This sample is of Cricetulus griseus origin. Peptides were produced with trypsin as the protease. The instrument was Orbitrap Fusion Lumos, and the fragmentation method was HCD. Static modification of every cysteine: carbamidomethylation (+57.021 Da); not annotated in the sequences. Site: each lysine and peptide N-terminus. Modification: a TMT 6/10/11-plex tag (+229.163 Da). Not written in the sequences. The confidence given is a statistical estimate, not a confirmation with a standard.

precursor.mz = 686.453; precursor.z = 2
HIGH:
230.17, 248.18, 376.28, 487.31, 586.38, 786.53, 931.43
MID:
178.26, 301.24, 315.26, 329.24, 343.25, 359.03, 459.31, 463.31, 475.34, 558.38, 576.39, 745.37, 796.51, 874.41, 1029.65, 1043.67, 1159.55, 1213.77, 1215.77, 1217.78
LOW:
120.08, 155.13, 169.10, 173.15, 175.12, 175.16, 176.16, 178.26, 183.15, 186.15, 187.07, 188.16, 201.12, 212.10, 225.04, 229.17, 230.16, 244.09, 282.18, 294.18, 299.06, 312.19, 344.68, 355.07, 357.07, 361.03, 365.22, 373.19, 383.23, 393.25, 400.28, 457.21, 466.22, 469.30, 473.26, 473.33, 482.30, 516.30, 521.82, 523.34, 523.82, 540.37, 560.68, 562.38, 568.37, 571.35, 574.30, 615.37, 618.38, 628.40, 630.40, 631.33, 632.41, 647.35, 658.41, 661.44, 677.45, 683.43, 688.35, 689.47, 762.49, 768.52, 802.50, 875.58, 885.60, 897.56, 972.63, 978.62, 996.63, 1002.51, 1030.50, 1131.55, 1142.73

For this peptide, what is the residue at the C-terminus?
That is lysine (K).

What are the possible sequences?
LGSVPITVK 0.99

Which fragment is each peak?
230.17 -> whole tag; 786.53 -> y5; 487.31 -> b3; 586.38 -> b4; 376.28 -> y1; 558.38 -> y3-H2O; 576.39 -> y3; 343.25 -> b1; 1029.65 -> y8; 475.34 -> y2; 459.31 -> a3; 315.26 -> a1; 796.51 -> b6; 400.28 -> b2; 897.56 -> b7; 768.52 -> y5-H2O; 568.37 -> b4-H2O; 885.60 -> y6; 689.47 -> y4; 294.18 -> int PIT-H2O; 996.63 -> b8; 469.30 -> b3-H2O; 677.45 -> precursor-H2O²⁺; 972.63 -> y7; 312.19 -> int PIT; 683.43 -> b5; 978.62 -> b8-H2O

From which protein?
TRPM8 channel-associated factor 1 isoform X1 (LOC100753518, A0A9J7F1V5), residues 624 to 632; number of other genes with the same peptide: 1.